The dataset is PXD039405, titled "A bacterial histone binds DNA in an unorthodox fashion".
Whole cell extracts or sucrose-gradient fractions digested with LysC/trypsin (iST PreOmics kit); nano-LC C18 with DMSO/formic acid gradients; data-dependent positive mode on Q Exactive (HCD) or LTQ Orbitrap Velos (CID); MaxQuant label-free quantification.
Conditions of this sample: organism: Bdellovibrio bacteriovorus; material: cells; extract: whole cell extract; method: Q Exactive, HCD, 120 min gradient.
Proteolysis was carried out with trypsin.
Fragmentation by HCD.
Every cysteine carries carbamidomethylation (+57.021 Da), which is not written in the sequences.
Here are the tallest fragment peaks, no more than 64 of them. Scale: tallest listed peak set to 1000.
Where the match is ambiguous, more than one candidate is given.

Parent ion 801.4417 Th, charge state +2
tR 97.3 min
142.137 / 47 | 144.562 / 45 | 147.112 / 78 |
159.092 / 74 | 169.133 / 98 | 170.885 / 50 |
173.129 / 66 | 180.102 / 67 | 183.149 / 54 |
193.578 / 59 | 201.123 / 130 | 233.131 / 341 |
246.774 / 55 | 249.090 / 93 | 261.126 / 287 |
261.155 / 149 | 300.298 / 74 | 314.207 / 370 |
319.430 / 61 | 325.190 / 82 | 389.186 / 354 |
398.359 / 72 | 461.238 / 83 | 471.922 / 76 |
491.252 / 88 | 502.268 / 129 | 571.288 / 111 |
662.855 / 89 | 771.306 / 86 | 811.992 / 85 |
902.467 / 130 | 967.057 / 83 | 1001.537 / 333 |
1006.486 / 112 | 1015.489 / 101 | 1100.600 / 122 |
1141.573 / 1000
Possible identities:
#1 M[+15.9949]IQLVVHYVELNK | 99%
Mods: oxidation on M1 | Precursor mass error: +2.6 ppm | Cleavages seen: 7 of 12 | Residues whose order the peaks leave open: M1-I2, H7-L11
Ions assigned: y1 (147.11), a2 (233.13), b2 (261.13), y2 (261.16), b3 (389.19), b4 (502.27), b11-NH3(2+) (662.86), y7 (902.47), y8 (1001.54), y9 (1100.60)